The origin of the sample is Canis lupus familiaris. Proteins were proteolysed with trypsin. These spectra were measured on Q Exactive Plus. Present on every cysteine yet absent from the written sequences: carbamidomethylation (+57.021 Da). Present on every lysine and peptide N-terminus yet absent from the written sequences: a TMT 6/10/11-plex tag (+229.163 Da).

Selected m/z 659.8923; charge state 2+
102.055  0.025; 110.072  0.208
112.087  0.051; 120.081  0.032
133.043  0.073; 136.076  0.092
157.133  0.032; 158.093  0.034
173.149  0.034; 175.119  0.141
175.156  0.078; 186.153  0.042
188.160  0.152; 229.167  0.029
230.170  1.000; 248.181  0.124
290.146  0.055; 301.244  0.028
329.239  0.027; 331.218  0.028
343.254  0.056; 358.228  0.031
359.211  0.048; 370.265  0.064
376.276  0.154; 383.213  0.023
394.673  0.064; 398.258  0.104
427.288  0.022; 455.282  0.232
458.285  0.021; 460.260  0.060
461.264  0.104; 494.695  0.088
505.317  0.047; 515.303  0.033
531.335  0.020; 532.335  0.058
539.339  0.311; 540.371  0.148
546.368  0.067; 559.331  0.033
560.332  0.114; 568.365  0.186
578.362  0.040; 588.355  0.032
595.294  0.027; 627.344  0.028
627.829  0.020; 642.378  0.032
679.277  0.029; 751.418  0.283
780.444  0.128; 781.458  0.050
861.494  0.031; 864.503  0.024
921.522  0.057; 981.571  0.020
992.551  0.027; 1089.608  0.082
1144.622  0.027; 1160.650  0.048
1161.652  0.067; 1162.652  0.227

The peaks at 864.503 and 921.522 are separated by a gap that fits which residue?
The two peaks differ by 57.019; this matches glycine (G), residue mass 57.021.

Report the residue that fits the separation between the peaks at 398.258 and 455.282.
gap=57.024; residue=glycine (G); residue mass=57.021

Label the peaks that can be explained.
539.339 -> y2 +KY, 751.418 -> y4 +PD, 864.503 -> y5 +L, 921.522 -> y6 +G, 461.264 -> y6(2+), 398.258 -> b2 +PA, 455.282 -> b3 +G, 568.365 -> b4 +L, 780.444 -> b6 +PD, 370.265 -> a2, 427.288 -> a3, 540.371 -> a4, 136.076 -> imm. Y, 230.170 -> whole tag

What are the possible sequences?
#1 PAGLPDKY: 95%

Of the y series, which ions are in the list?
y2, y4, y5 and y6.

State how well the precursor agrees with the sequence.
The theoretical m/z is 659.8922, which gives an error of +0.2 ppm.

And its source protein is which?
Serum amyloid A protein (SAA1, P19708), residues 122 to 129; the same sequence is also encoded elsewhere (other genes: 2).

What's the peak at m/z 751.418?
m/z 751.418 represents y4, namely the last 4 residues (PDKY), charge 1+.